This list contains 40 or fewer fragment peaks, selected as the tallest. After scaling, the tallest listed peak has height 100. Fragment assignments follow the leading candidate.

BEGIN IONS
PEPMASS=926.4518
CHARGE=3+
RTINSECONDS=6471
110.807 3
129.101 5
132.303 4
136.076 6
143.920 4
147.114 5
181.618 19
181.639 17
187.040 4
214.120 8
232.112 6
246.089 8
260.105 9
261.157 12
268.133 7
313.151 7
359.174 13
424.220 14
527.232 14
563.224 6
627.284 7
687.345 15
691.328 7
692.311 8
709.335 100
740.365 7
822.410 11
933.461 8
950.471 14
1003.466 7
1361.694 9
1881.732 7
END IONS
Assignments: 129.101 y(1)-H2O, 136.076 immonium Y, 147.114 y(1), 214.120 internal VN, 232.112 a(2), 246.089 internal MN, 260.105 b(2), 261.157 y(2), 313.151 internal NPT, 359.174 b(3), 424.220 y(3), 527.232 b(5)-NH3, 563.224 internal PGMYN, 627.284 b(6)-H2O, 692.311 y(6)-NH3, 709.335 y(6), 740.365 b(7)-H2O, 822.410 y(7), 933.461 y(8)-NH3, 950.471 y(8), 1003.466 b(9), 1361.694 y(12)
Candidates:
1. QMVNATLMNIADNPTNVQLPGMYNK (very likely, 90%)
Formula: C118H193N33O38S3
Calculated monoisotopic mass: 2776.3346 Da
Explained intensity: 77%
Bonds covered: 10 of 24
Precursor neutral mass: 2776.334 Da
Peptide ends: one end was not made by the enzyme
Order not fixed by the main ion series: Q1-M2, N4-N9, I10-N13, P14-V17, P20-M22

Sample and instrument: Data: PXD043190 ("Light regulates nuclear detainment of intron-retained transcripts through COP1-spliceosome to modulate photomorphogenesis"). Sample from Arabidopsis thaliana. Sample conditions: genotype: DCS3 overexpression (HA tag); treatment: immunoprecipitation bait DCS3 (HA tag). The protein sample was treated with trypsin for digestion. These are HCD spectra acquired on Orbitrap Fusion.